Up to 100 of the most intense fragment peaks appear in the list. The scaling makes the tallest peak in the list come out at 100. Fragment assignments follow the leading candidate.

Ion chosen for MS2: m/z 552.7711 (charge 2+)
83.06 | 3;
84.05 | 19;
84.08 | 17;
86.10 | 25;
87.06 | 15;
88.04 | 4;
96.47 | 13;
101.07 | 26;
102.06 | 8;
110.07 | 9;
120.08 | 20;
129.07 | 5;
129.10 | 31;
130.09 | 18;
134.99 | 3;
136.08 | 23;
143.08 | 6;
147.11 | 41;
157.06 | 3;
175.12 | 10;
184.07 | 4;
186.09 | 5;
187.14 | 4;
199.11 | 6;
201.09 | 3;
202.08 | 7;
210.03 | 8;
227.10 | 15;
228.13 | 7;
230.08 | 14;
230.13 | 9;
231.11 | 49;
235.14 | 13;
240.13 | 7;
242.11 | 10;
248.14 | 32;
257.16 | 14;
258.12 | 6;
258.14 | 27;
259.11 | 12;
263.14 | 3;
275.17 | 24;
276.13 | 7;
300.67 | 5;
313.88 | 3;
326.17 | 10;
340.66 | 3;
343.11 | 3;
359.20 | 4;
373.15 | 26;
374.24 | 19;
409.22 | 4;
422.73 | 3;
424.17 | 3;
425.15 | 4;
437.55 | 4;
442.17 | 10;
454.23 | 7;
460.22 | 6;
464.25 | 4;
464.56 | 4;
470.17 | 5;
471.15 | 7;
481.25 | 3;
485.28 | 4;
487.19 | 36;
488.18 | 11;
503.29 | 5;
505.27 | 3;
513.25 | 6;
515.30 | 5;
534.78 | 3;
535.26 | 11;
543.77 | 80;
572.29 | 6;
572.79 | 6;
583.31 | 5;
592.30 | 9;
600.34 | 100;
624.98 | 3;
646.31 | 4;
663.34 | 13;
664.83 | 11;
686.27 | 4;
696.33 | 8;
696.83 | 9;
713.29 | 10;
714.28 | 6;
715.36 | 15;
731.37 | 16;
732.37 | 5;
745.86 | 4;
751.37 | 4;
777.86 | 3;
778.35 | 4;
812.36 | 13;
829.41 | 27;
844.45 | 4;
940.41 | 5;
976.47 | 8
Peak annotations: 147.11 = y1 +K | 275.17 = y2 +Q | 374.24 = y3 +V | 503.29 = y4 +E | 600.34 = y5 +P | 300.67 = y5^2 | 715.36 = y6 +D | 829.41 = y7 +N | 976.47 = y8 +F | 276.13 = b2 +QF | 129.10 = y1-H2O | 130.09 = y1-NH3 | 257.16 = y2-H2O | 258.14 = y2-NH3 | 485.28 = y4-H2O | 583.31 = y5-NH3 | 258.12 = b2-H2O | 259.11 = b2-NH3 | 373.15 = b3-NH3 | 487.19 = b4-H2O | 488.18 = b4-NH3 | 713.29 = b6-H2O | 714.28 = b6-NH3 | 812.36 = b7-H2O | 940.41 = b8-H2O | 101.07 = a1 | 248.14 = a2 | 543.77 = precursor-H2O^2 | 199.11 = int(PE-CO) | 202.08 = int(ND-CO) | 227.10 = int(PE) | 228.13 = int(VQ) | 230.08 = int(ND) | 326.17 = int(PEV) | 454.23 = int(PEVQ) | 84.05 = immonium E-H2O | 84.08 = immonium K-NH3 | 87.06 = immonium N | 88.04 = immonium D | 102.06 = immonium E | 120.08 = immonium F
Putative IDs:
* QFNDPEVQK: confident, 99%
Chemical formula: C48H73N13O17
Calculated mass: 1103.5247 Da
Intensity explained: 64%
Cleavages seen: 8 of 8
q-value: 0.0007
Species: Pristionchus pacificus
Observed mass: 1103.528 Da

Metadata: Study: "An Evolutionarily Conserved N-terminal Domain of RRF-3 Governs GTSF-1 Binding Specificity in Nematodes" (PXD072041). Species listed for the study: Caenorhabditis briggsae and Pristionchus pacificus. Recorded for this sample: material: whole animals (gravid adults); genotype: wild type; treatment: IgG control (rabbit IgG); time: adult; extract: immunoprecipitation. For digestion, trypsin was used. Instrument = Q Exactive Plus; fragmentation = HCD.